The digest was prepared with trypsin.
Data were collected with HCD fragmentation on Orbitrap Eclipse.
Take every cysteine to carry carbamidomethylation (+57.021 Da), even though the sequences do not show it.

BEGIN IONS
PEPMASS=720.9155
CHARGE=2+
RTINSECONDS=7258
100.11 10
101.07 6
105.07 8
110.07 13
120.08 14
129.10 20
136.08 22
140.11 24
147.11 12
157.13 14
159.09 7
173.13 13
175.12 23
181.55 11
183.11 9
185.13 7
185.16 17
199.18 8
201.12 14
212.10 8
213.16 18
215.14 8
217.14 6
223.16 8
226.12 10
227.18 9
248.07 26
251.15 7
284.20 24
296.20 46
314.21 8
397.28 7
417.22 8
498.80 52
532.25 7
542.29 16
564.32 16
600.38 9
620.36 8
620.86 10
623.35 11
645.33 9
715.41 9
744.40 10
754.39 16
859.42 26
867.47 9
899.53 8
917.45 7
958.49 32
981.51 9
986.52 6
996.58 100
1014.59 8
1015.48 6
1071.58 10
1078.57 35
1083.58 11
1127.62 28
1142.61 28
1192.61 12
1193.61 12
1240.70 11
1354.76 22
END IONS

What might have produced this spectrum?
VTIMPK[Propionyl]DIQLAR, probability 0.90

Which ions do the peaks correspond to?
y1	175.12
y5	600.38
y6	715.41
y7	899.53
y8	996.58
y8++	498.80
y9	1127.62
y9++	564.32
y10	1240.70
y10++	620.86
b2	201.12
b3	314.21
b2-H2O	183.11
b3-H2O	296.20
a2	173.13
Imm-Q	101.07

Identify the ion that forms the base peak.
m/z 996.58 corresponds to y8, i.e. the last 8 residues (PKDIQLAR), charge 1+.